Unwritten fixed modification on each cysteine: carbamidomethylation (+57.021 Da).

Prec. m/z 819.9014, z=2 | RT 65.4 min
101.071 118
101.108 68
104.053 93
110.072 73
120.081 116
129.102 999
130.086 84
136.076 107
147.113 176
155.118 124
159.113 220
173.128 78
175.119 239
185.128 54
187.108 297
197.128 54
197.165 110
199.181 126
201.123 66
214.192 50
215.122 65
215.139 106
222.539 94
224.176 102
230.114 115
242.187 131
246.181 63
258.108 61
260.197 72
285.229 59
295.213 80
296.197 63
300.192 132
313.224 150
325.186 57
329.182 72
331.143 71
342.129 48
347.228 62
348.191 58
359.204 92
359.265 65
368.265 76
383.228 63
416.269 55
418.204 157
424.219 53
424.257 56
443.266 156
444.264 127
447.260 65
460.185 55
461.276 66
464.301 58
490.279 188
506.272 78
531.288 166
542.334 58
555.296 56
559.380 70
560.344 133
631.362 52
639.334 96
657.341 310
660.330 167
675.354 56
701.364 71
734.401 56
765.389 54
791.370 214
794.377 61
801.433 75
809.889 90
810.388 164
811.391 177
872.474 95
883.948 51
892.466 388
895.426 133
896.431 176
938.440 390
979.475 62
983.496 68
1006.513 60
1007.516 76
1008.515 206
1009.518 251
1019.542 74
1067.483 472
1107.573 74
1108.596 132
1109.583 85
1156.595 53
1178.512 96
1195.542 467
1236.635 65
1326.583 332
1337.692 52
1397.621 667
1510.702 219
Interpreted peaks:
- y1 +R, 175.119
- y3 +NE, 418.204
- y4 +I, 531.288
- y5 +E, 660.330
- y6 +M, 791.370
- y7 +F, 938.440
- y8 +E, 1067.483
- y9 +Q, 1195.542
- y10 +M, 1326.583
- y11 +A, 1397.621
- y12 +L, 1510.702
- b2 +KL, 242.187
- b3 +A, 313.224
- b4 +M, 444.264
- b6 +QE, 701.364
- b8 +FM, 979.475
- y9-NH3, 1178.512
- b2-H2O, 224.176
- b3-H2O, 295.213
- b3-NH3, 296.197
- b5-NH3, 555.296
- a1, 101.108
- a2, 214.192
- a3, 285.229
- a4, 416.269
- precursor-NH3²⁺, 811.391
- int. AMQ, 331.143
- int. AMQE, 460.185
- Imm-Q, 101.071
- Imm-M, 104.053
- Imm-F, 120.081
Candidates, best first: {"KLAMQEFMEINER": 0.99}
Modifications: none; Formula: C70H115N19O22S2; Share of listed intensity explained: 40%; Backbone bonds with an ion: 11 of 12; Order not fixed by the main ion series: N11-E12

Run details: Source organism: Homo sapiens. Recorded for this sample: material: kidney tissue; method: LC-MS/MS, Q Exactive HF. Digestion protease: trypsin. Fragmented using HCD.